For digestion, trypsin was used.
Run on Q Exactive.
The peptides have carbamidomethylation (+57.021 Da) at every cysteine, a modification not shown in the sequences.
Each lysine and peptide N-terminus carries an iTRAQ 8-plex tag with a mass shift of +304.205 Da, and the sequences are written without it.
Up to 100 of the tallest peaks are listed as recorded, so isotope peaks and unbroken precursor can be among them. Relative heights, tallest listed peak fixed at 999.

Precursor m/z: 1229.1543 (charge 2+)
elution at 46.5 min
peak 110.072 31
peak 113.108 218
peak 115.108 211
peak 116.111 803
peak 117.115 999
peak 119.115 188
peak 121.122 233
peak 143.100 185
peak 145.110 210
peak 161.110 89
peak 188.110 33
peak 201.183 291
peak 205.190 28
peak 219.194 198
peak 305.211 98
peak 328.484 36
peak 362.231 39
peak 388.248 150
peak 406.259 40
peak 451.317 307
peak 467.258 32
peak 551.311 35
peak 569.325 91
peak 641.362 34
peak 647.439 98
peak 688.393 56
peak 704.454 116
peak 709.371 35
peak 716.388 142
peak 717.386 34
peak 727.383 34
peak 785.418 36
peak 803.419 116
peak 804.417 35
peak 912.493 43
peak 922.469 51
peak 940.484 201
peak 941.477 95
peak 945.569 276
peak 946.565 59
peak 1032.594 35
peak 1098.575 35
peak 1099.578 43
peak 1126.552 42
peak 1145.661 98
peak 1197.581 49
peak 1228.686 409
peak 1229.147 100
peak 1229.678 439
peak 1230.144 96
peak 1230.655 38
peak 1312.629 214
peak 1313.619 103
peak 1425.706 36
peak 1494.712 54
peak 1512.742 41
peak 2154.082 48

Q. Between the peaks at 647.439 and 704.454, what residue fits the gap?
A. The residue mass of glycine (G) is 57.021, which matches the gap of 57.015.

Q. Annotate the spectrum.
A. 451.32 (y1), 647.44 (y3), 704.45 (y4), 945.57 (y7), 1032.59 (y8), 1145.66 (y9), 406.26 (b1), 569.33 (b2), 716.39 (b3), 803.42 (b4), 940.48 (b5), 1126.55 (b6), 1197.58 (b7), 1312.63 (b8), 1425.71 (b9), 1512.74 (b10), 551.31 (b2-H2O), 785.42 (b4-H2O), 922.47 (b5-H2O), 1494.71 (b10-H2O), 688.39 (a3), 1229.15 (precursor++), 110.07 (imm(H)), 305.21 (whole tag), 113.11 (reporter ion), 115.11 (reporter ion), 116.11 (reporter ion), 117.12 (reporter ion), 119.12 (reporter ion), 121.12 (reporter ion), 717.39 (b3 isotope), 804.42 (b4 isotope), 946.57 (y7 isotope)

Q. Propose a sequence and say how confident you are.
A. TYFSHWADLSPGSGPVK (99%)

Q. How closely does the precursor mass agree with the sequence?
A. m/z calculated: 1229.1548. Resulting error: -0.4 ppm.

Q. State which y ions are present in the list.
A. y1, y3, y4, y7, y8 and y9.